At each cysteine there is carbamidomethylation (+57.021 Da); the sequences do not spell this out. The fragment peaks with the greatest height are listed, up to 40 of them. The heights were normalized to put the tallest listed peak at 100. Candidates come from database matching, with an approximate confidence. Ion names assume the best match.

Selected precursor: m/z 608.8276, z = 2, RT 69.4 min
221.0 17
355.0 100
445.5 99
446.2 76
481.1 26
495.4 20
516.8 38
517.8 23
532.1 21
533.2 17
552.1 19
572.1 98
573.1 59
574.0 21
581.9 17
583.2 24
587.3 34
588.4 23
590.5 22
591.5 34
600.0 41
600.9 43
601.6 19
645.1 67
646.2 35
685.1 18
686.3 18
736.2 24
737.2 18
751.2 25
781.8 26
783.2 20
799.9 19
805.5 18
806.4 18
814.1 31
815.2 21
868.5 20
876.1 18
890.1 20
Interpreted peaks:
572.1,y5
685.1,y6 +L
814.1,y7 +E
481.1,y8^2+ +F
516.8,y9^2+ +A
532.1,b5
645.1,b6 +L
600.0,parent-H2O^2+
646.2,b6 iso1
815.2,y7 iso1
Sequence: ALAFELPGGWR
Estimated confidence: near certain
Theoretical neutral mass: 1215.6400 Da; Backbone bonds with an ion: 5 of 10; Observed mass: 1215.641 Da; Peptide ends: one end was not made by the enzyme

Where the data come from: Proteins were proteolysed with trypsin. The fragments were produced by CID. Fragment m/z values are accurate only to about 0.5.